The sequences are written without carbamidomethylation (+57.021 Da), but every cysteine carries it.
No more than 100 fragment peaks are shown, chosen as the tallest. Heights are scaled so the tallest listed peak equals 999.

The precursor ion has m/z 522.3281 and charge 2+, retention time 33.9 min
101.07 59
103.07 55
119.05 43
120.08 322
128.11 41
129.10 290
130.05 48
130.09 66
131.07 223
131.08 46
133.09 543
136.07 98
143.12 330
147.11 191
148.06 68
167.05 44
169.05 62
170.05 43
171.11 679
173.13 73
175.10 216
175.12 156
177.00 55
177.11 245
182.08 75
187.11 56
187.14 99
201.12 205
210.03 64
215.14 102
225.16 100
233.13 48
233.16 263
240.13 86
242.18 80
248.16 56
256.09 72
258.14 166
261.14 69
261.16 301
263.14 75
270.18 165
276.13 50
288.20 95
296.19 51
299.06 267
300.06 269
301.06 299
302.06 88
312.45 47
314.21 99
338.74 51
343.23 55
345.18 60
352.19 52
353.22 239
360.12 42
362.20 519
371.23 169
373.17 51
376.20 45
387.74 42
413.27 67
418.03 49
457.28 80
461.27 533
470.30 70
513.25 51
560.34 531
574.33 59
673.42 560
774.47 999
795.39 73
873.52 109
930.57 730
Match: IGVTLVVNTK [99%]
Modified residues: none; Protein's organism: Bacillus subtilis; Observed mass: 1042.642 Da
Interpreted peaks: y_7 = 774.47; y_9 = 930.57; b_2 = 171.11; y_6 = 673.42; y_4 = 461.27; y_5 = 560.34; y_3 = 362.20; a_2 = 143.12; y_1-H2O = 129.10; b_4-H2O = 353.22; VT internal = 201.12; y_1 = 147.11; b_4 = 371.23; GVT internal = 258.14; b_3 = 270.18; y_8 = 873.52; TL internal = 215.14; VTL internal = 314.21; TL-CO internal = 187.14; GVT-H2O internal = 240.13; a_3 = 242.18; VT-CO internal = 173.13; VTLV internal = 413.27; y_1-NH3 = 130.09; y_3-NH3 = 345.18; y_2 = 248.16; a_4 = 343.23; VTL-H2O internal = 296.19; y_7^2+ = 387.74

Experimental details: organism=Bacillus subtilis. The sample: strain: NCIB3610. Protease: trypsin. MS instrument: Q Exactive.